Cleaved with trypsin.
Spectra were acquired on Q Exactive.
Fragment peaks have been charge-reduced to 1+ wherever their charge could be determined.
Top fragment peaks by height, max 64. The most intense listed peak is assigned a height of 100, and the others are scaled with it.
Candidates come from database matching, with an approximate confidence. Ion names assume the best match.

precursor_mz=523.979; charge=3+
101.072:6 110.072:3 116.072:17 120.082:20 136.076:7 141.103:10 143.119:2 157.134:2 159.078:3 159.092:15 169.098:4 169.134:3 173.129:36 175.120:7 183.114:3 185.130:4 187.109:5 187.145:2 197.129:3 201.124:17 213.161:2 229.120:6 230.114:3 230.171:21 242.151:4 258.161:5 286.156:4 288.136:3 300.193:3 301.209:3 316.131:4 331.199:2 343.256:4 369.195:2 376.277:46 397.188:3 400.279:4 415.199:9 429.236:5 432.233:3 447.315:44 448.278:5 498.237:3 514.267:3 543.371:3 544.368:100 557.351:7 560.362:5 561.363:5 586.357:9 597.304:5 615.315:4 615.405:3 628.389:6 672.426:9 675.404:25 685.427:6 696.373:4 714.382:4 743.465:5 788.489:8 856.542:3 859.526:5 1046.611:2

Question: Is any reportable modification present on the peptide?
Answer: Yes. Modification(s): a TMT 6/10/11-plex tag on K13.

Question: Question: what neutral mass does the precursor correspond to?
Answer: A neutral mass of 1568.915 Da follows from (m/z − 1.00728) × 3.

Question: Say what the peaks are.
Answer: 376.277 y1 +K[TMT6plex], 447.315 y2 +A, 544.368 y3 +P, 615.405 y4 +A, 672.426 y5 +G, 743.465 y6 +A, 856.542 y7 +L, 201.124 b2 +TV, 300.193 b3 +V, 429.236 b4 +E, 615.315 b5 +W, 714.382 b6 +V, 183.114 b2-H2O, 597.304 b5-H2O, 696.373 b6-H2O, 173.129 a2, 141.103 int(AP-CO), 157.134 int(LA-CO), 169.098 int(AP), 185.130 int(LA), 213.161 int(VL), 229.120 int(VE), 242.151 int(LAG), 258.161 int(WV-CO), 286.156 int(WV), 288.136 int(EW-CO), 316.131 int(EW), 397.188 int(VEW-H2O), 415.199 int(VEW), 514.267 int(VVEW), 159.092 imm(W), 230.171 cleaved tag

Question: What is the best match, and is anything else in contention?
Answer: TVVEWVLAGAPAK[TMT6plex]
Chance of being right: 0.99
Competing matches: nothing close

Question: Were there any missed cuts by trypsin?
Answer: None present.

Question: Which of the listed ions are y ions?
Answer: y1, y2, y3, y4, y5, y6 and y7.